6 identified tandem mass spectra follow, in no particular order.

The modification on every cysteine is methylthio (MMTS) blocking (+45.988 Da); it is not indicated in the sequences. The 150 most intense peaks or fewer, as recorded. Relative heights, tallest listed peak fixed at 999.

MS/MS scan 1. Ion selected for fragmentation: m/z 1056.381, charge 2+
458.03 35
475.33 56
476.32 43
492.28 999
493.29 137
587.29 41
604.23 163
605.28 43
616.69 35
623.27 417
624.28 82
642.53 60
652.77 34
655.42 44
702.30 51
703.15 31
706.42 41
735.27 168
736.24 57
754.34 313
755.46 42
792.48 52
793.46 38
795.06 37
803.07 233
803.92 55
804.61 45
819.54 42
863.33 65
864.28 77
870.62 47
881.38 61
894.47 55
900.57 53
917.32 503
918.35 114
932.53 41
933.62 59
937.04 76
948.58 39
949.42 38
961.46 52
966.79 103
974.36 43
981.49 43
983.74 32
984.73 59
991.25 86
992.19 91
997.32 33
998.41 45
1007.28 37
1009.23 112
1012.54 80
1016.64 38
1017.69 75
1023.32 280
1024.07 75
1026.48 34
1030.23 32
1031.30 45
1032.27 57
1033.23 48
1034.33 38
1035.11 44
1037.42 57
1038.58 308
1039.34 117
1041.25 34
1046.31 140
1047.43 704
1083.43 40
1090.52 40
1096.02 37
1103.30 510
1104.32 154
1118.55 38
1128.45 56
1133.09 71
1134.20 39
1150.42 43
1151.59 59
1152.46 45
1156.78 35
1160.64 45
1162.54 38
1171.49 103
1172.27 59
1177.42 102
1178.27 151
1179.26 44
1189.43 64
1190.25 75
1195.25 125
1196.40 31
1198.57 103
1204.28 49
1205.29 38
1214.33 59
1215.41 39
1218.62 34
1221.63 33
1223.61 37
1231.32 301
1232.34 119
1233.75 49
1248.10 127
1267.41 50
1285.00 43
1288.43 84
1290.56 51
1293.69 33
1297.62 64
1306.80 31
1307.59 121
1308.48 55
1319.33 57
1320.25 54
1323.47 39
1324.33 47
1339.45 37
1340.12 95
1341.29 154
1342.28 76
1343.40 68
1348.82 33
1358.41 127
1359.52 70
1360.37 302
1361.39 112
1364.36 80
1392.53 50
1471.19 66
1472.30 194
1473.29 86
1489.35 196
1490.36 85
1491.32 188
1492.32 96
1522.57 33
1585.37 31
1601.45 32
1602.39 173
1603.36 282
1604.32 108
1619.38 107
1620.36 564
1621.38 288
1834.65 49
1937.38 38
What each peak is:
492.28 y(4)
493.29 y(4) M+1
604.23 b(5)-NH3
623.27 y(5)
624.28 y(5) M+1
735.27 b(6)-NH3
754.34 y(6)
755.46 y(6) M+1
863.33 b(7)-H2O
864.28 b(7)-NH3
917.32 y(7)
918.35 y(7) M+1
991.25 b(8)-H2O
992.19 b(8)-NH3 or y(16)²⁺
1009.23 b(8)
1046.31 y(8)
1047.43 precursor-H2O²⁺
1103.30 y(9)
1104.32 y(9) M+1
1177.42 b(10)-H2O
1178.27 b(10)-NH3
1179.26 b(10)-NH3 M+1
1195.25 b(10)
1196.40 b(10) M+1
1214.33 y(10)-NH3
1215.41 y(10)-NH3 M+1
1231.32 y(10)
1232.34 y(10) M+1
1341.29 b(11)-NH3
1358.41 b(11)
1359.52 b(11) M+1
1360.37 y(11)
1361.39 y(11) M+1
1472.30 b(12)-NH3
1473.29 b(12)-NH3 M+1
1489.35 b(12)
1490.36 b(12) M+1
1491.32 y(12)
1492.32 y(12) M+1
1601.45 y(13)-H2O
1602.39 b(13)-H2O or y(13)-NH3
1603.36 b(13)-NH3
1604.32 b(13)-NH3 M+1
1619.38 y(13)
1620.36 b(13)
1621.38 b(13) M+1
1834.65 y(15)
ID: QCSQQMEQGEYMMPACR (prob. 99%)
Chemical formula: C81H130N24O28S7
Bonds covered: 11 of 16
Residues whose order the peaks leave open: Q1-C2, S3-Q4, P14-R17

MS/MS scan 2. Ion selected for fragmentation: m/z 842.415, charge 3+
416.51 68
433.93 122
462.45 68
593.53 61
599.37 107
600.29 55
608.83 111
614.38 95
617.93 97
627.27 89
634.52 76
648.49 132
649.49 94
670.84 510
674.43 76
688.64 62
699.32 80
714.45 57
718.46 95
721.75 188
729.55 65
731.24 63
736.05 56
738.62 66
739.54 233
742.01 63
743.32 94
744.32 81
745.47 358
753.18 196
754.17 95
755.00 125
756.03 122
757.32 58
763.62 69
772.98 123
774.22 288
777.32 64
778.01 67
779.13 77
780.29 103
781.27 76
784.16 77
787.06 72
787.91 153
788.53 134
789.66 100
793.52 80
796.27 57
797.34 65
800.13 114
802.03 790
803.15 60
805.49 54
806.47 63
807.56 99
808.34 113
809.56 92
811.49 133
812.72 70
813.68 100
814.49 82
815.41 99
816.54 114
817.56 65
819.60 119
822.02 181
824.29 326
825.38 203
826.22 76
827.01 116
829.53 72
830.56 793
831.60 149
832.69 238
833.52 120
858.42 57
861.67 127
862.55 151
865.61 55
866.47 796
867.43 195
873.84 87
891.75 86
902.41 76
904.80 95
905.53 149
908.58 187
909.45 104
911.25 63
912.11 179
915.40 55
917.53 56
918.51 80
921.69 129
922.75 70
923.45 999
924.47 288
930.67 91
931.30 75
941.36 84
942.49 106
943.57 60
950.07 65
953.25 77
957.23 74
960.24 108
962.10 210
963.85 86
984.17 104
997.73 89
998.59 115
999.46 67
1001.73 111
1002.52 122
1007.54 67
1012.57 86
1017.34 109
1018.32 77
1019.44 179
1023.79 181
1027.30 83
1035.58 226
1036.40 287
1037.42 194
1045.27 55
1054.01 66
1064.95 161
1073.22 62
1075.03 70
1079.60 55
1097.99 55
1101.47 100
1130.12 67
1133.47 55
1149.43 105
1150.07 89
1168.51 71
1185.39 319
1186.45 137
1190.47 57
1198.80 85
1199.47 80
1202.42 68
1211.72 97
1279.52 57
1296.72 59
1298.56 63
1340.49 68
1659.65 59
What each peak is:
599.37 y(5)
600.29 y(5) M+1
614.38 b(10)²⁺
627.27 b(5)
670.84 b(11)²⁺
745.47 b(12)²⁺
755.00 y(14)²⁺
757.32 b(6)-NH3
774.22 b(6)
802.03 b(13)²⁺
830.56 b(14)²⁺
866.47 y(8)
867.43 y(8) M+1
902.41 b(7)
923.45 y(9)
924.47 y(9) M+1
950.07 y(17)²⁺
963.85 b(17)²⁺
998.59 b(18)-H2O²⁺
1007.54 b(18)²⁺
1017.34 b(8)
1018.32 b(8) M+1
1019.44 y(10)-NH3
1036.40 y(10)
1037.42 y(10) M+1
1064.95 b(19)²⁺
1075.03 y(19)²⁺
1133.47 b(20)²⁺
1149.43 y(20)²⁺
1185.39 y(11)
1186.45 y(11) M+1
1298.56 y(12)
1340.49 b(11)
1659.65 b(14)
ID: KVCSYFKDPLICIGPVASDHIK (prob. 99%)
Chemical formula: C113H181N27O30S4
Bonds covered: 15 of 21
Protein: Prohormone-3 (BEMITA_LOCUS12814, A0A9P0F940)
Species: Bemisia tabaci
Residues whose order the peaks leave open: K1-V2, S4-Y5, P9-L10, P15-A17, I21-K22

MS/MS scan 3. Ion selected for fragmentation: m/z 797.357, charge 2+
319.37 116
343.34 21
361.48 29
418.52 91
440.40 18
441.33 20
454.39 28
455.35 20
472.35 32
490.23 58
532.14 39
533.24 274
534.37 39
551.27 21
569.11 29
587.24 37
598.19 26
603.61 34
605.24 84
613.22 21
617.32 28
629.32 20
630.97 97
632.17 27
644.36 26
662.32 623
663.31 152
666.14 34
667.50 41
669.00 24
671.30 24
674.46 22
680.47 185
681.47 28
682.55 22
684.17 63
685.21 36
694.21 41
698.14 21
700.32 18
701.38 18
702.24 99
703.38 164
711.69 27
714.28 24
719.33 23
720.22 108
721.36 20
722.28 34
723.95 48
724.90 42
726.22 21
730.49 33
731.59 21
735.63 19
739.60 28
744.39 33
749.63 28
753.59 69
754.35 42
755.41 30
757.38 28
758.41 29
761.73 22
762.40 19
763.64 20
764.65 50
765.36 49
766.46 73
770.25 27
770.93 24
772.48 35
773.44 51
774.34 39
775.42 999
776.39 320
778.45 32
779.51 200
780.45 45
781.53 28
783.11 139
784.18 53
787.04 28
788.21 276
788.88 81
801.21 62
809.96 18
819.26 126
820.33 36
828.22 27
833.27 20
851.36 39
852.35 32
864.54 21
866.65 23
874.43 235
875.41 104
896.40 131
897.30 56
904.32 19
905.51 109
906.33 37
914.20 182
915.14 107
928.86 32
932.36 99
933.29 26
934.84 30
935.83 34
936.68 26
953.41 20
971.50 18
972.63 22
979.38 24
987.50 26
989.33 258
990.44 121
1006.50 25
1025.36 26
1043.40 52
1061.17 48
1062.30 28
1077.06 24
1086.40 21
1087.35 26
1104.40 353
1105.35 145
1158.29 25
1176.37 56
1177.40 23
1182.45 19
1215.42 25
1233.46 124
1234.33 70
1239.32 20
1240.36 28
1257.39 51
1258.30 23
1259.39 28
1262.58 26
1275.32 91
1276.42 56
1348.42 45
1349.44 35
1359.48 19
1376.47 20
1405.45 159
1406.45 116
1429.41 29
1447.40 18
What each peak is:
533.24 y(5)
534.37 y(5) M+1
587.24 b(6)-H2O
605.24 b(6)
662.32 y(6)
663.31 y(6) M+1
702.24 b(7)-H2O
703.38 y(13)²⁺
720.22 b(7)
721.36 b(7) M+1
757.38 y(7)-H2O
775.42 y(7)
776.39 y(7) M+1
788.21 precursor-H2O²⁺
801.21 b(8)-H2O
819.26 b(8)
820.33 b(8) M+1
874.43 y(8)
875.41 y(8) M+1
932.36 b(9)
933.29 b(9) M+1
971.50 y(9)-H2O
989.33 y(9)
990.44 y(9) M+1
1043.40 b(10)-H2O
1104.40 y(10)
1105.35 y(10) M+1
1176.37 b(11)
1177.40 b(11) M+1
1233.46 y(11)
1234.33 y(11) M+1
1275.32 b(12)
1276.42 b(12) M+1
1376.47 b(13)
1405.45 y(13)
1406.45 y(13) M+1
ID: STGDEDDVIEDVTAK (prob. 99%)
Chemical formula: C64H104N16O31
Bonds covered: 11 of 14
Protein: Thioredoxin domain-containing protein (BEMITA_LOCUS10480, A0A9P0F4Q0)
Species: Bemisia tabaci
Residues whose order the peaks leave open: S1-T2, G3-D4, A14-K15

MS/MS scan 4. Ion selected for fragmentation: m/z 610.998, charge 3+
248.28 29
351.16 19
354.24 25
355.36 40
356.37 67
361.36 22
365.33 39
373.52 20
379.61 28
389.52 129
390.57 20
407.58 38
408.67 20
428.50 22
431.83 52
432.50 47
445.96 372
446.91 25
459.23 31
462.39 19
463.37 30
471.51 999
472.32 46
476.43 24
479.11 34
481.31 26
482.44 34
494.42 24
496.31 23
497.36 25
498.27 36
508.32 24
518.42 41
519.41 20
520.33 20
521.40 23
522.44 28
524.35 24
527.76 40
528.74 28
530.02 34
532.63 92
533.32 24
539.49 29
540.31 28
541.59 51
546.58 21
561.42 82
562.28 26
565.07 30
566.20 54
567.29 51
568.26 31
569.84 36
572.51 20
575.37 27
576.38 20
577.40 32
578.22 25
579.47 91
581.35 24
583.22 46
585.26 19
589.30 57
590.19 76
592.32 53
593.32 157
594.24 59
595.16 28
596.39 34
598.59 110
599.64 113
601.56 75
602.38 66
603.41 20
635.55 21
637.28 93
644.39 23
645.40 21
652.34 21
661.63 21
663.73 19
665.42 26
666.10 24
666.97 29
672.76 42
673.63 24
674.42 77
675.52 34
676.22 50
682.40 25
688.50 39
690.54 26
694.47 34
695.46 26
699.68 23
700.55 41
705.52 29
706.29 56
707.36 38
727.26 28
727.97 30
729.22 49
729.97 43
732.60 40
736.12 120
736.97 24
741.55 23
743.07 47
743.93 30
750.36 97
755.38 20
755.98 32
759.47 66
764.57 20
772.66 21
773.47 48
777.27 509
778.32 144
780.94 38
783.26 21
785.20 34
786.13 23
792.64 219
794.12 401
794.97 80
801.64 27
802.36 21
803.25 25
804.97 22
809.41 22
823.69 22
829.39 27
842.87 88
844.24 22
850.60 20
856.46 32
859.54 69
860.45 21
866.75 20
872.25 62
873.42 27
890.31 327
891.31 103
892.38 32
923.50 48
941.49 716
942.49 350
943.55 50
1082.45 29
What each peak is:
445.96 b(8)²⁺
471.51 y(9)²⁺
561.42 y(5)
562.28 y(5) M+1
579.47 b(11)²⁺
674.42 y(6)
675.52 y(6) M+1
706.29 b(6)
736.12 b(14)²⁺
773.47 y(7)
777.27 b(7)
778.32 b(7) M+1
792.64 b(15)²⁺
842.87 b(16)²⁺
890.31 b(8)
891.31 b(8) M+1
941.49 y(9)
942.49 y(9) M+1
ID: MDSFPQAIPAVLEALTK (prob. 90%)
Chemical formula: C83H135N19O25S
Bonds covered: 9 of 16
Protein: Ribosome-recycling factor, mitochondrial (BEMITA_LOCUS3565, A0A9P0A678)
Species: Bemisia tabaci
Residues whose order the peaks leave open: M1-Q6, P9-A10, E13-A14

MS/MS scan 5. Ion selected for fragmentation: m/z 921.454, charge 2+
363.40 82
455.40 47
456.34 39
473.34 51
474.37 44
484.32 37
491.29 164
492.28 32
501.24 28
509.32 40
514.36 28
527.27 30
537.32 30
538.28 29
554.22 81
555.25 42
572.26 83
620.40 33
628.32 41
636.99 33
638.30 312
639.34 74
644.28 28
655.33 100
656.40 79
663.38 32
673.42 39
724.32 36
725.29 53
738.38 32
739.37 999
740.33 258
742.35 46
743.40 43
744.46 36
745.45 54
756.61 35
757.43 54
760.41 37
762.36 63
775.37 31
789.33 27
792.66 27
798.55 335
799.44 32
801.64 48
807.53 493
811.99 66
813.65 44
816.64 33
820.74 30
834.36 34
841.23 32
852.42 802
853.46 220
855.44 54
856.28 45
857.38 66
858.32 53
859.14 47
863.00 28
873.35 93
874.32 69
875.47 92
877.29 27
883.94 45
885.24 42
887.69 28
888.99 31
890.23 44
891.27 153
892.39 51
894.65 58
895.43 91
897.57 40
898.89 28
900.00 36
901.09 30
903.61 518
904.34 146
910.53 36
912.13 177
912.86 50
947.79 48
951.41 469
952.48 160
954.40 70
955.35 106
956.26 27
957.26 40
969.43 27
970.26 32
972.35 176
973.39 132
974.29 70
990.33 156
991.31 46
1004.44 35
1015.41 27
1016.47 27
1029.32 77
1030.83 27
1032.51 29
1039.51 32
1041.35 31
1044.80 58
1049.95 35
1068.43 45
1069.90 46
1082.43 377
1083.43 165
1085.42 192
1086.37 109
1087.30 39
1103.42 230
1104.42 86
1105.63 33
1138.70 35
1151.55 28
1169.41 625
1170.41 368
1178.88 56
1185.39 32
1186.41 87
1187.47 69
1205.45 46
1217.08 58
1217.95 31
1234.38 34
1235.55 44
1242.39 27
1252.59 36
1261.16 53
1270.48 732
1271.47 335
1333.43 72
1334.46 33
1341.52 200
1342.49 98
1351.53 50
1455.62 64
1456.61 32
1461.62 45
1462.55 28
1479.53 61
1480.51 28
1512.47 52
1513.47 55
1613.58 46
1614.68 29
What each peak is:
491.29 y(4)
492.28 y(4) M+1
554.22 b(6)-H2O
572.26 b(6)
638.30 y(5)
639.34 y(5) M+1
655.33 b(7)-H2O
739.37 y(6)
740.33 y(6) M+1
807.53 y(15)²⁺
834.36 y(7)-H2O
852.42 y(7)
853.46 y(7) M+1
873.35 b(9)-H2O
891.27 b(9)
892.39 b(9) M+1
912.13 precursor-H2O²⁺
951.41 y(8)
952.48 y(8) M+1
972.35 b(10)-H2O
973.39 b(10)-H2O M+1
990.33 b(10)
991.31 b(10) M+1
1082.43 y(9)
1083.43 y(9) M+1
1085.42 b(11)-H2O
1103.42 b(11)
1104.42 b(11) M+1
1151.55 y(10)-H2O
1169.41 y(10)
1170.41 y(10) M+1
1186.41 b(12)-H2O
1252.59 y(11)-H2O
1270.48 y(11)
1271.47 y(11) M+1
1341.52 y(12)
1342.49 y(12) M+1
1351.53 b(13)
1455.62 y(13)
1456.61 y(13) M+1
1461.62 b(14)-H2O
1479.53 b(14)
1480.51 b(14) M+1
1613.58 y(15)
1614.68 y(15) M+1
ID: VETGNATSMVITFQSEK (prob. 99%)
Chemical formula: C78H128N20O29S
Bonds covered: 12 of 16
Protein: Nucleolin-like protein (BEMITA_LOCUS8247, A0A7S5LJW4)
Species: Bemisia tabaci
Residues whose order the peaks leave open: V1-E2, T3-G4, S15-K17

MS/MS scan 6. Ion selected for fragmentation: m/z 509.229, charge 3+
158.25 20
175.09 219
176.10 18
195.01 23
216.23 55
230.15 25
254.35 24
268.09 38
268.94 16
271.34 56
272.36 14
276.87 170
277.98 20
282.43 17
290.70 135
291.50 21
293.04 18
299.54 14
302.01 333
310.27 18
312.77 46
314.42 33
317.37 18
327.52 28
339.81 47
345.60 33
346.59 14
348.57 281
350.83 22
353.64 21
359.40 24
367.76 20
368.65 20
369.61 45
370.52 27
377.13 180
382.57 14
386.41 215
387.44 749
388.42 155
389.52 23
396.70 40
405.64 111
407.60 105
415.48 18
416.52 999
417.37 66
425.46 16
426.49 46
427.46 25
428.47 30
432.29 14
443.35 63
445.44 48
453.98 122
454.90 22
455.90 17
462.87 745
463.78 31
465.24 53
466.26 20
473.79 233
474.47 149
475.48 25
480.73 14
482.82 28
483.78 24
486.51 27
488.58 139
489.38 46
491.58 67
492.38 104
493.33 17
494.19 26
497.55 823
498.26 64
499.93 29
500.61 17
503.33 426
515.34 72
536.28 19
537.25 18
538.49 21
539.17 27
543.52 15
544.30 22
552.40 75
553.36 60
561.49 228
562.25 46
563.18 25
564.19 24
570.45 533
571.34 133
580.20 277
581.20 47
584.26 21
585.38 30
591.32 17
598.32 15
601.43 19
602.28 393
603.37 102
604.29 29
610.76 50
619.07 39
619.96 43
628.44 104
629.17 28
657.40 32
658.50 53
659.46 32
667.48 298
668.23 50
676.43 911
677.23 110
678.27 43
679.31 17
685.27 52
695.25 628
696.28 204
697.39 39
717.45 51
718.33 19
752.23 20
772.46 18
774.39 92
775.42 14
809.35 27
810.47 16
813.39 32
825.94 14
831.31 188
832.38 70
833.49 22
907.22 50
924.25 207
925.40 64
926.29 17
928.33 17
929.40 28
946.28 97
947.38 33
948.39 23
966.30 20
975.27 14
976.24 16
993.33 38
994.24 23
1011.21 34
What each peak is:
175.09 y(1)
290.70 b(5)²⁺
348.57 b(6)²⁺
377.13 b(7)²⁺
387.44 y(7)²⁺
405.64 b(8)²⁺
416.52 y(8)²⁺
462.87 b(9)²⁺
473.79 y(9)²⁺
503.33 precursor-H2O³⁺
515.34 y(4)
570.45 b(11)²⁺
580.20 b(5)
581.20 b(5) M+1
584.26 y(5)-H2O
602.28 y(5)
603.37 y(5) M+1
628.44 y(12)²⁺
667.48 b(13)-H2O²⁺
676.43 b(13)²⁺
695.25 b(6)
696.28 b(6) M+1
752.23 b(7)
774.39 y(7)
775.42 y(7) M+1
809.35 b(8)
810.47 b(8) M+1
831.31 y(8)
832.38 y(8) M+1
924.25 b(9)
925.40 b(9) M+1
946.28 y(9)
947.38 y(9) M+1
ID: NRDGHDGGDSKPDR (prob. 98%)
Chemical formula: C58H92N24O25
Bonds covered: 9 of 13
Protein: Hyaluronan/mRNA-binding protein domain-containing protein (BEMITA_LOCUS2887, A0A9P0EXT2)
Species: Bemisia tabaci
Residues whose order the peaks leave open: N1-R2, D3-H5, P12-D13

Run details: Source organism: Bemisia tabaci. Proteolysis: trypsin. Instrument for these spectra: LTQ Orbitrap Velos. Low-resolution MS/MS; allow 0.5 m/z on fragment masses.